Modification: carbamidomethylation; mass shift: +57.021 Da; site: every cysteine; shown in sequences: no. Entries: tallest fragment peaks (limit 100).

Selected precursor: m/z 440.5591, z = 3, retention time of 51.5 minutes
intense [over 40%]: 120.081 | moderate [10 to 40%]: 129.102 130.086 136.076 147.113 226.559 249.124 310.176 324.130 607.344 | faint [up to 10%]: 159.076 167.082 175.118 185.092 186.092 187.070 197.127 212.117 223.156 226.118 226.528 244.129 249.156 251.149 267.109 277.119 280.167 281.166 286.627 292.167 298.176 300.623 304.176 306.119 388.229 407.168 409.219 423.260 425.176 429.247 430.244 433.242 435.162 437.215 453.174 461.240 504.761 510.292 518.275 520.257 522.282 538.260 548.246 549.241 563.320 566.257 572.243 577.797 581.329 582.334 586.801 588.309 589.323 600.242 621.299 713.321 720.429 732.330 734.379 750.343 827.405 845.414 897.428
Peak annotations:
| m/z | ion |
|---|---|
| 147.113 | y1 |
| 310.176 | y2 |
| 423.260 | y3 |
| 510.292 | y4 |
| 607.344 | y5 |
| 304.176 | y5 2+ |
| 720.429 | y6 |
| 429.247 | y7 2+ |
| 522.282 | y9 2+ |
| 586.801 | y10 2+ |
| 277.119 | b2 |
| 600.242 | b5 |
| 300.623 | b5 2+ |
| 713.321 | b6 |
| 129.102 | y1-H2O |
| 130.086 | y1-NH3 |
| 292.167 | y2-H2O |
| 577.797 | y10-H2O 2+ |
| 249.124 | a2 |
| 572.243 | a5 |
| 159.076 | internal-EG-CO |
| 167.082 | internal-PS-H2O |
| 185.092 | internal-PS |
| 187.070 | internal-EG |
| 223.156 | internal-HL-CO |
| 251.149 | internal-HL |
| 267.109 | internal-EH |
| 280.167 | internal-LPS-H2O |
| 298.176 | internal-LPS |
| 306.119 | internal-GEH-H2O |
| 324.130 | internal-GEH |
| 437.215 | internal-GEHL |
| 453.174 | internal-EGEH |
| 461.240 | internal-PSLY |
| 120.081 | immonium F |
| 136.076 | immonium Y |
Sequence: FEGEHLPSLYK - very strong, 99%
Modified residues: none | Backbone bonds with an ion: 9 of 10 | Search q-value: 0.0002 | Protein match: PLP-dependent aminotransferase family protein (CBS1_01045, A0ABX5QUP2) | Order not fixed by the main ion series: G3-E4

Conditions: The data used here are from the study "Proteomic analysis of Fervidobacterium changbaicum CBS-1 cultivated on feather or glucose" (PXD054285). Sample from Fervidobacterium changbaicum. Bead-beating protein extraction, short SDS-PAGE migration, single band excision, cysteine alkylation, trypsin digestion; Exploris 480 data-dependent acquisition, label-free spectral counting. The sample: strain: CBS-1; genome: CP026721. Protease: trypsin. Data were collected on Orbitrap Exploris 480.